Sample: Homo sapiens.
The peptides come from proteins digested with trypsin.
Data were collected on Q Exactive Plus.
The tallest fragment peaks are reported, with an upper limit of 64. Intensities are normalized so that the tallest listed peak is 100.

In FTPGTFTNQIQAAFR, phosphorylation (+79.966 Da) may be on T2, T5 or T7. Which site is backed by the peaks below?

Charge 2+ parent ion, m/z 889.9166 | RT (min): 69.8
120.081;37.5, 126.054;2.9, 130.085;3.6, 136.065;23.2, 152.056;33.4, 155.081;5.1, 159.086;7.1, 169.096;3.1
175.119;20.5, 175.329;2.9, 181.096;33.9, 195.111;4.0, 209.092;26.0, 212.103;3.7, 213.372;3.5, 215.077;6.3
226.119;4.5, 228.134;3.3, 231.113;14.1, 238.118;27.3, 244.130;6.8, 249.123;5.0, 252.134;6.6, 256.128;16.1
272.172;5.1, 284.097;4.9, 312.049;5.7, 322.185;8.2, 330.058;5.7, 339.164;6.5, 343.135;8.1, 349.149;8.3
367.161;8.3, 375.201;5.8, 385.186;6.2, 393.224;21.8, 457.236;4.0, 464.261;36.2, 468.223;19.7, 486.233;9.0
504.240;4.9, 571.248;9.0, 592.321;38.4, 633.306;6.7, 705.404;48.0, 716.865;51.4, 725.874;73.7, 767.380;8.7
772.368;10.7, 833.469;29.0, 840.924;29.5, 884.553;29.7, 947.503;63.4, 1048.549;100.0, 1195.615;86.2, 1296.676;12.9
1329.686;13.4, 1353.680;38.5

Site assignment: T2 (FT[Phospho]PGTFTNQIQAAFR). The assignment to T2 agrees with y_13++ at 725.874, y_11 at 1296.676 and y_12 at 1353.680, while the assignment to T5 does not. y_13++ at 725.874, y_9 at 1048.549 and y_10 at 1195.615 will fit T2 but will not fit T7.

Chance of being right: 0.99
Matched peaks: 120.081 Imm-F | 155.081 internal-PG | 175.119 y_1 | 231.113 b_2-H3PO4 | 238.118 internal-PGT-H2O | 249.123 internal-TF | 256.128 internal-PGT | 322.185 y_2 | 385.186 b_4-H3PO4 | 393.224 y_3 | 457.236 internal-TNQI | 464.261 y_4 | 486.233 b_5-H3PO4 | 592.321 y_5 | 633.306 b_6-H3PO4 | 705.404 y_6 | 716.865 y_13-H2O++ | 725.874 y_13++ | 833.469 y_7 | 840.924 precursor-H3PO4++ | 947.503 y_8 | 1048.549 y_9 | 1195.615 y_10 | 1296.676 y_11 | 1353.680 y_12